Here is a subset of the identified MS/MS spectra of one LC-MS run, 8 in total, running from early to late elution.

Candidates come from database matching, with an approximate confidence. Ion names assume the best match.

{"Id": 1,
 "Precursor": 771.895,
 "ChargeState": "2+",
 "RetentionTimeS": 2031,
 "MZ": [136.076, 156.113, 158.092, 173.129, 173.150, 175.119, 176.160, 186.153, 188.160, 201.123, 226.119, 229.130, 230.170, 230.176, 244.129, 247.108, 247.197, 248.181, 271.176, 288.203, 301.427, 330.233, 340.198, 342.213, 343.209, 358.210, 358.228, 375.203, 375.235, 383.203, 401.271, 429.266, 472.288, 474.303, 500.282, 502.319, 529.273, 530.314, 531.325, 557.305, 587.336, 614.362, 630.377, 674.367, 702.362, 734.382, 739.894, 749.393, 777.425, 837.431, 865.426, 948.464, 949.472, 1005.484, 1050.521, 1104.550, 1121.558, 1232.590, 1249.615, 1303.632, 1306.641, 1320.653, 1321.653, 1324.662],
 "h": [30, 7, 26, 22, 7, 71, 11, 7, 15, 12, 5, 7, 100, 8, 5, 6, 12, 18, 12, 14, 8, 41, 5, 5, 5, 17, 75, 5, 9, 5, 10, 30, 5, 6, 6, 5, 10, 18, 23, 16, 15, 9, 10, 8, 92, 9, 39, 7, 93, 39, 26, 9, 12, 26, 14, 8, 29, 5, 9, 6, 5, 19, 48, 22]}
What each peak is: y1 +R 175.119, y2 +L 288.203, y3 +S 375.235, y4 +V 474.303, y5 +G 531.325, b1 +[+229.1629]-Q 358.228, b2 +A 429.266, b3 +T 530.314, b4 +G 587.336, b5 +D 702.362, b6 +Y 865.426, y1-NH3 158.092, y2-NH3 271.176, y3-NH3 358.210, y6-CH4SO 614.362, y7-CH4SO 777.425, y9-CH4SO 949.472, y10-CH4SO 1050.521, y11-CH4SO 1121.558, b7-CH4SO 948.464, b8-CH4SO 1005.484, b9-CH4SO 1104.550, a1 330.233, a2 401.271, a3 502.319, a5 674.367, a6 837.431, precursor-CH4SO^2+ 739.894, int SL-CO 173.129, int SL 201.123, int GVS-H2O 226.119, int GVS 244.129, imm. Y 136.076, whole tag 230.170
Likeliest peptide: [+229.1629]-QATGDYM[+15.9949]GVSLR, probability 0.99
Precursor neutral mass: 1541.775 Da

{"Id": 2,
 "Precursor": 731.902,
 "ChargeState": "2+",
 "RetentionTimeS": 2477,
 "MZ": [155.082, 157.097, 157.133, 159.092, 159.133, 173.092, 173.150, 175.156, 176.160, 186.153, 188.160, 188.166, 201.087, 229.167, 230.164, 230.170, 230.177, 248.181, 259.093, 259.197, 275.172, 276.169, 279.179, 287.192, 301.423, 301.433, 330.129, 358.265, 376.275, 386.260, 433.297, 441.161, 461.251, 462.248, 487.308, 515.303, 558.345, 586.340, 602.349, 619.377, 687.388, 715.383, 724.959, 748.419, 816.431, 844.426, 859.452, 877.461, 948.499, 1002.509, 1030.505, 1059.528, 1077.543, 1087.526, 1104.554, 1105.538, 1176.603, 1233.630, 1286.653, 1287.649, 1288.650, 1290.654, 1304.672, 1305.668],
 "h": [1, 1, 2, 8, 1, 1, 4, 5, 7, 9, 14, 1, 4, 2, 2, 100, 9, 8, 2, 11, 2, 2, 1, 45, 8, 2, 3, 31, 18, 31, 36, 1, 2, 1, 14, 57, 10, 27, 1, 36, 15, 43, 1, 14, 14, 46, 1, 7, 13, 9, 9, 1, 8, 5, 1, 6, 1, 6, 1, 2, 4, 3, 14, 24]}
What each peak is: y1 +K[+229.1629] 376.275, y2 +G 433.297, y3 +W 619.377, y4 +E 748.419, y5 +E 877.461, y6 +A 948.499, y7 +E 1077.543, y8 +V 1176.603, b1 +[+229.1629]-G 287.192, b2 +V 386.260, b3 +E 515.303, b4 +A 586.340, b5 +E 715.383, b6 +E 844.426, b7 +W 1030.505, b8 +G 1087.526, y3-NH3 602.349, y5-H2O 859.452, y7-H2O 1059.528, a1 259.197, a2 358.265, a3 487.308, a4 558.345, a5 687.388, a6 816.431, a7 1002.509, int EA-CO 173.092, int EA 201.087, int EE 259.093, int EAE 330.129, imm. W 159.092, whole tag 230.170
Likeliest peptide: [+229.1629]-GVEAEEWGK[+229.1629], probability 0.99
Precursor neutral mass: 1461.789 Da

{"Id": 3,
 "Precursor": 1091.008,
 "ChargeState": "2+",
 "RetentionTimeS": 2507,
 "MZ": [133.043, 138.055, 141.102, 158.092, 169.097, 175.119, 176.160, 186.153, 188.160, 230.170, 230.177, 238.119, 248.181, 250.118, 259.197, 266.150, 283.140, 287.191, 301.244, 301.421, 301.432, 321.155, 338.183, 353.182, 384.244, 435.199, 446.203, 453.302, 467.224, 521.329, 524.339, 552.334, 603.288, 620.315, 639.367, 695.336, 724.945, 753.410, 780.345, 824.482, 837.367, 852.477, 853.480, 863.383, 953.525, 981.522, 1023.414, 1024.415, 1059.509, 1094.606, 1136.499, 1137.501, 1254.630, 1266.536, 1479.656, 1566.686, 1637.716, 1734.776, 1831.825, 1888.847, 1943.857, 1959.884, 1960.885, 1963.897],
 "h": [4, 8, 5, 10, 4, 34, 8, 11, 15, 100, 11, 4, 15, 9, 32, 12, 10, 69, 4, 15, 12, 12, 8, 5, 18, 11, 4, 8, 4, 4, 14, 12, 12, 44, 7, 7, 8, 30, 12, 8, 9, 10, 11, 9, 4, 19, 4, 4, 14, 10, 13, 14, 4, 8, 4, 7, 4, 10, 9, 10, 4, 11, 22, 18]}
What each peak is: y1 +R 175.119, y2 +Y 338.183, y5 +PAN 620.315, y6 +C[+57.0215] 780.345, b1 +[+229.1629]-G 287.191, b2 +P 384.244, b4 +PA 552.334, b5 +S 639.367, b6 +N 753.410, b7 +V 852.477, b8 +E 981.522, b9 +L 1094.606, b10 +C[+57.0215] 1254.630, y1-NH3 158.092, y2-NH3 321.155, y3-NH3 435.199, y5-NH3 603.288, y7-CH4SO 863.383, y8-CH4SO 1023.414, y9-CH4SO 1136.499, a1 259.197, a3 453.302, a4 524.339, a7 824.482, a8 953.525, int PA-CO 141.102, int PA 169.097, int PPA 266.150, int PAN 283.140, int PPAS 353.182, int PANY 446.203, int PPASN 467.224, imm. C(cam) 133.043, whole tag 230.170, y8-CH4SO M+1 1024.415, y9-CH4SO M+1 1137.501
Likeliest peptide: [+229.1629]-GPPASNVELC[+57.0215]M[+15.9949]C[+57.0215]PANYR, probability 0.99
Precursor neutral mass: 2180.001 Da

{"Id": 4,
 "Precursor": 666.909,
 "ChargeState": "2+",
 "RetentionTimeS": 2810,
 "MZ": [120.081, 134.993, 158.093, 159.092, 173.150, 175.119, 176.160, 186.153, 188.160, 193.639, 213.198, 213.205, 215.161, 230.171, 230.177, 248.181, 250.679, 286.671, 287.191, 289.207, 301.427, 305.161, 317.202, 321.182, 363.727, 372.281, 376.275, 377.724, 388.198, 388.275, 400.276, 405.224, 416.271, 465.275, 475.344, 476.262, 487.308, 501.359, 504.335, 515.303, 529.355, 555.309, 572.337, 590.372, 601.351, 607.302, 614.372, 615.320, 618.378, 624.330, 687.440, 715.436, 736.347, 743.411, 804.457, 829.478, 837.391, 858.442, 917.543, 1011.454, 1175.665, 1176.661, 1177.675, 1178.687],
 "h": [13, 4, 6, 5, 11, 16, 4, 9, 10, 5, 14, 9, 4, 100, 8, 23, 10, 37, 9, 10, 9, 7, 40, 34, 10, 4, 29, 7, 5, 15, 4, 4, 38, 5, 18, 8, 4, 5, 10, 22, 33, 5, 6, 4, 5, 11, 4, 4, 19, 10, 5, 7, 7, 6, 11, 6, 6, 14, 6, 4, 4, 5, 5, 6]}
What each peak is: y1 +K[+229.1629] 376.275, y2 +Q 504.335, y3 +N 618.378, y4 +W 804.457, y5 +L 917.543, b1 +[+229.1629]-S 317.202, b2 +V 416.271, b3 +L 529.355, b4 +W 715.436, b5 +N 829.478, y2-NH3 487.308, y3-NH3 601.351, a1 289.207, a2 388.275, a3 501.359, a4 687.440, imm. W 159.092, whole tag 230.171
Likeliest peptide: [+229.1629]-SVLWNQK[+229.1629], probability 0.99
Precursor neutral mass: 1331.803 Da
Likely co-fragmented peptide: [+229.1629]-GLDVEDVK[+229.1629], 2+, precursor 666.89. Ions: b2 400.276, y2 475.344, b3 515.303, y3 590.372, b4 614.372, b5 743.411, b6 858.442

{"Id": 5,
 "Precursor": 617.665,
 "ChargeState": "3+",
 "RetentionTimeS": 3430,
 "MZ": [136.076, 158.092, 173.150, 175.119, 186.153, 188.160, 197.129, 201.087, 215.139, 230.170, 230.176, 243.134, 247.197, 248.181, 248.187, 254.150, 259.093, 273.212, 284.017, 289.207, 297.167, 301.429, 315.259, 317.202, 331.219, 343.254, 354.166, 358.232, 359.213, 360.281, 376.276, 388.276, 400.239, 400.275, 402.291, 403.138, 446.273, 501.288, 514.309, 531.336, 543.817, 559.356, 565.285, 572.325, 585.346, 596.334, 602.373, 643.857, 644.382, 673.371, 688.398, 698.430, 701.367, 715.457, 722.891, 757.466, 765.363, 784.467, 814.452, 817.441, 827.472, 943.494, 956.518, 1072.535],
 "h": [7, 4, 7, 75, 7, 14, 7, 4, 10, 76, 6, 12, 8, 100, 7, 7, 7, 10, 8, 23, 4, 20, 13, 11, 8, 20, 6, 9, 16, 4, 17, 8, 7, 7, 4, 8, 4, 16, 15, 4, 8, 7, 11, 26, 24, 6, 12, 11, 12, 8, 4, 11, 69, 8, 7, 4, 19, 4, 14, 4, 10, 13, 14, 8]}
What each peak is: y1 +R 175.119, y2 +R 331.219, y4 +SI 531.336, y5 +A 602.373, y6 +L 715.457, y6^2+ 358.232, y9^2+ +LEE 543.817, y11^2+ +AE 643.857, b1 +[+229.1629]-S 317.202, b3 +M[+15.9949]T 565.285, b5 +AE 765.363, y1-NH3 158.092, y4-NH3 514.309, y5-NH3 585.346, y6-NH3 698.430, y7-NH3 827.472, y8-NH3 956.518, b2-CH4SO 400.239, b3-CH4SO 501.288, b4-CH4SO 572.325, b5-CH4SO 701.367, b6-CH4SO 814.452, b7-CH4SO 943.494, b8-CH4SO 1072.535, a1 289.207, precursor-CH4SO^3+ 596.334, whole tag 230.170
Likeliest peptide: [+229.1629]-SM[+15.9949]TAELEELASIRR, probability 0.99
Precursor neutral mass: 1849.973 Da

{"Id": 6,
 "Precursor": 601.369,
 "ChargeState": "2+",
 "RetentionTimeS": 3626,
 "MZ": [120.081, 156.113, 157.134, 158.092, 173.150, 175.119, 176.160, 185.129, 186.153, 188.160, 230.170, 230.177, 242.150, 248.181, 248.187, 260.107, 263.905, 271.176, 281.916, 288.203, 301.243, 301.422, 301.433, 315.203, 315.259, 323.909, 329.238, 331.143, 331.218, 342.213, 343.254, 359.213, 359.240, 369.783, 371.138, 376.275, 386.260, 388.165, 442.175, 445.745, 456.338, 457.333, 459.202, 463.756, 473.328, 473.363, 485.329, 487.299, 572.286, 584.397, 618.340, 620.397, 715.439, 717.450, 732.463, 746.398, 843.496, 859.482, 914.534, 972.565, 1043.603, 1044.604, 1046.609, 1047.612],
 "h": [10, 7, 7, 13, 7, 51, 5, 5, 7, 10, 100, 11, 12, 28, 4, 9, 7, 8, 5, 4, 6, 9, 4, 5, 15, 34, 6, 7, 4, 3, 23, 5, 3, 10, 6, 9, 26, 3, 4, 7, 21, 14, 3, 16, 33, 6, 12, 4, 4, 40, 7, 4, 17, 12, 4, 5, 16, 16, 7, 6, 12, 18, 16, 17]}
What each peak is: y1 +R 175.119, y2 +L 288.203, y3 +A 359.240, y4 +Q 487.299, y5 +M 618.340, y6 +Q 746.398, y7 +L 859.482, b1 +[+229.1629]-L 343.254, b2 +L 456.338, b3 +Q 584.397, b4 +M 715.439, b5 +Q 843.496, b6 +A 914.534, y1-NH3 158.092, y2-NH3 271.176, y3-NH3 342.213, a1 315.259, int MQA 331.143, int QMQ 388.165, int QMQA 459.202, whole tag 230.170
Likeliest peptide: [+229.1629]-LLQMQALR, probability 0.99
Precursor neutral mass: 1200.723 Da

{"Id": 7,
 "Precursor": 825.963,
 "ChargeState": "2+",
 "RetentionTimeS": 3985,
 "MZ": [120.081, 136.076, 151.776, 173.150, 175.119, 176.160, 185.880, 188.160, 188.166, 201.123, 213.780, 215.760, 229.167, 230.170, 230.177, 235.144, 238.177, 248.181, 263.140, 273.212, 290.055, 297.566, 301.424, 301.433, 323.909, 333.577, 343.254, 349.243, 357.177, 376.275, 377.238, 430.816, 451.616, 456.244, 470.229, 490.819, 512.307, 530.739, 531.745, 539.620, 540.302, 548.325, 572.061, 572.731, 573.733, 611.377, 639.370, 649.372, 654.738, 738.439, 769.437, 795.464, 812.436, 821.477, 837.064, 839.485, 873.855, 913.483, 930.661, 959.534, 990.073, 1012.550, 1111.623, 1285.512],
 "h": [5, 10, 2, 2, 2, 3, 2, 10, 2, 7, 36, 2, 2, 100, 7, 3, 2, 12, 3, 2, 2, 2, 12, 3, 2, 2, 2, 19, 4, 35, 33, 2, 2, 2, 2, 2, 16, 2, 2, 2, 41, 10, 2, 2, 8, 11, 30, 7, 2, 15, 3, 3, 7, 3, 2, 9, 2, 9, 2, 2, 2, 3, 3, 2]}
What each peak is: y1 +K[+229.1629] 376.275, y3 +GD 548.325, y4 +T 649.372, y5 +Y 812.436, y6 +T 913.483, y7 +V 1012.550, y8 +V 1111.623, b1 +[+229.1629]-F 377.238, b2 +Y 540.302, b3 +V 639.370, b4 +V 738.439, b5 +T 839.485, b5-H2O 821.477, a1 349.243, a2 512.307, a3 611.377, int VT 201.123, int YV-CO 235.144, int YV 263.140, imm. F 120.081, imm. Y 136.076, whole tag 230.170
Likeliest peptide: [+229.1629]-FYVVTYTGDK[+229.1629], probability 0.99
Precursor neutral mass: 1649.911 Da

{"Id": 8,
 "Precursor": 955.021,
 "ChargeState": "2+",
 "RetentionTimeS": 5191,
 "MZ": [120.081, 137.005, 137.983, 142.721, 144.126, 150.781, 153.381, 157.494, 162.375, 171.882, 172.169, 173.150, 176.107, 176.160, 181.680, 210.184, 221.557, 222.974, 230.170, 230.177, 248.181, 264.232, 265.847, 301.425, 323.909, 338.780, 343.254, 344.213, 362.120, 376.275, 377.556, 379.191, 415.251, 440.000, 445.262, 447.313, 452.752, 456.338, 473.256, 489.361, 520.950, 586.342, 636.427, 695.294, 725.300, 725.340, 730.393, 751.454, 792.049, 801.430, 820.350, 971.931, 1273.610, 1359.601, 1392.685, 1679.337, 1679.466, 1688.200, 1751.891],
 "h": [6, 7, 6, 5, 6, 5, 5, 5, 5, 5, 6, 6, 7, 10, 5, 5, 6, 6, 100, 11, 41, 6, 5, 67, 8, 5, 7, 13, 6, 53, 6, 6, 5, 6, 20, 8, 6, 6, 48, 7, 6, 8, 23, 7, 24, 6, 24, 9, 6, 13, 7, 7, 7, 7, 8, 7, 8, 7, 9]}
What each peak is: y1 +K[+229.1629] 376.275, y2 +L 489.361, y3 +F 636.427, y4 +D 751.454, b1 +[+229.1629]-N 344.213, b2 +E 473.256, b3 +I 586.342, b5 +SG 730.393, b6 +A 801.430, b10 1273.610, a2 445.262, imm. F 120.081, whole tag 230.170
Likeliest peptide: [+229.1629]-NEISGALEDDFLK[+229.1629], probability 0.99
Precursor neutral mass: 1908.027 Da

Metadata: Source species: Mus musculus. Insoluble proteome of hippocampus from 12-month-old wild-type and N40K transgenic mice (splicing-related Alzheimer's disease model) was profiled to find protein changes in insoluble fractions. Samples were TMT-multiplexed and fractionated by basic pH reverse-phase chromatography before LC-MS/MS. Proteins were proteolysed with trypsin. Fragmentation was carried out by HCD, with Q Exactive HF as the instrument.